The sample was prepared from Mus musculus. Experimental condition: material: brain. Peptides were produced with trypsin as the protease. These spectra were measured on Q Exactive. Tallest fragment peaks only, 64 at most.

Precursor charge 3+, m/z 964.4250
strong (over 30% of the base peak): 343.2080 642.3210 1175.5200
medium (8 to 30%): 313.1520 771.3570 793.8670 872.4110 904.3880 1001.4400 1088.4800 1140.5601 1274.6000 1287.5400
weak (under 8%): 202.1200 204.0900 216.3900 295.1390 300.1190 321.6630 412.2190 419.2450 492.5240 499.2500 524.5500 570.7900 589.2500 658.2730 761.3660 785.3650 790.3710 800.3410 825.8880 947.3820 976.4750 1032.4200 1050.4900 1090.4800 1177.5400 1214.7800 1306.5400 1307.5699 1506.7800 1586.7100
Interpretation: AASETESLDQGSEPSQVSSETEPSDPAR (0.90)
Calculated mass: 2890.2588 Da
Error: -2.0 ppm
Backbone bonds with an ion: 11 of 27
Protein's organism: Mus musculus
Measured neutral mass: 2890.253 Da
Order not fixed by the main ion series: A1-E6, S7-D9, Q10-E13, P14-Q16, P23-D25, P26-R28
Fragment annotation: y3 343.2080, y6 642.3210, y6 2+ 321.6630, y7 771.3570, y8 872.4110, y9 1001.4400, y10 1088.4800, y11 1175.5200, y12 1274.6000, y15 1586.7100, y15 2+ 793.8670, b6 589.2500, b9 904.3880, y6-NH3 2+ 313.1520, y15-NH3 2+ 785.3650, b7-H2O 658.2730, b13-H2O 1287.5400, a3 202.1200, int(PSD) 300.1190, int(PSQV) 412.2190, int(PSQVS) 499.2500